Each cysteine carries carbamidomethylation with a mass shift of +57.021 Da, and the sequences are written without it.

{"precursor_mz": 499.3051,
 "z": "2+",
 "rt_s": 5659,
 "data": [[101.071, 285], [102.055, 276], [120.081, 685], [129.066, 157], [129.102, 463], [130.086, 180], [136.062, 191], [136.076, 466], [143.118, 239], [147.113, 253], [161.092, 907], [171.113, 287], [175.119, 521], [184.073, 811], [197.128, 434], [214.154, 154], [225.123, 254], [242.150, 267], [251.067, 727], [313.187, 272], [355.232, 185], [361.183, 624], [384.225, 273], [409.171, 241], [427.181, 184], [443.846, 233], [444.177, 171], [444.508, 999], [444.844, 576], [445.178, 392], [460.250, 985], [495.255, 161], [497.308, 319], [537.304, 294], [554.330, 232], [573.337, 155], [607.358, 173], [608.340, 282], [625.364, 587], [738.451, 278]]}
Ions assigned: 161.09 y2+ | 242.15 b2+ | 355.23 b3+ | 554.33 b5+ | 625.36 b6+ | 738.45 b7+ | 225.12 b2-NH3+ | 537.30 b5-NH3+ | 607.36 b6-H2O+ | 608.34 b6-NH3+ | 101.07 a1+ | 214.15 a2+ | 313.19 int. LQA | 384.23 int. LQAA
Top candidate: QLLQAALVAA [99%]
Chemical formula: C45H80N12O13
Calculated monoisotopic mass: 996.5968 Da
Precursor error: -1.1 ppm
Share of listed intensity explained: 29%
Cleavages seen: 6 of 9
Protein match: Uncharacterized protein (D9Q98_000947, A0A9D4Z244)
Protein's organism: Chlorella vulgaris
Neutral mass: 996.596 Da

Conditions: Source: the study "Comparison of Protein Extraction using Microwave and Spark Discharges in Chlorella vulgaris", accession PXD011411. This one is from Chlorella vulgaris. Sample conditions: material: whole cells; treatment: spark discharge; extract: pellet; time: directly processed. The digestion used trypsin. Run on Q Exactive, fragmented with HCD.